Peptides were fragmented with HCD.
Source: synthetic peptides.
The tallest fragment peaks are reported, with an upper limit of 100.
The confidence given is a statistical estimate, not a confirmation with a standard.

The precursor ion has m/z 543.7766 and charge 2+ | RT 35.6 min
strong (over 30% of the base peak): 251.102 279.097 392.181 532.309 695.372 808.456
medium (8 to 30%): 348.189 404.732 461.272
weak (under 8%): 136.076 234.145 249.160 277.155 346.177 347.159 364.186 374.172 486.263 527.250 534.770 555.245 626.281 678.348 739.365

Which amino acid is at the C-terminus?
Lysine, i.e. K.

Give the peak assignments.
immonium Y at 136.076 | y2 at 234.145 | internal YL-CO at 249.160 | a2 at 251.102 | internal YL at 277.155 | b2 at 279.097 | y3 at 348.189 | a3 at 364.186 | b3-H2O at 374.172 | b3 at 392.181 | y7(2+) at 404.732 | y4 at 461.272 | y8(2+) at 486.263 | a4 at 527.250 | y5 at 532.309 | prec-H2O(2+) at 534.770 | b4 at 555.245 | b5 at 626.281 | y6-NH3 at 678.348 | y6 at 695.372 | b6 at 739.365 | y7 at 808.456

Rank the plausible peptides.
DYLYALNSK
Confidence in the match: very high

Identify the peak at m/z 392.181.
m/z 392.181 is b3: the first 3 residues (DYL), charge 1+.

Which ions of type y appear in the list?
y2, y3, y4, y5, y6, y7 and y8.

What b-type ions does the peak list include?
b2, b3, b4, b5 and b6.

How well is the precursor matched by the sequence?
Theoretical m/z 543.7769; mass error -0.6 ppm.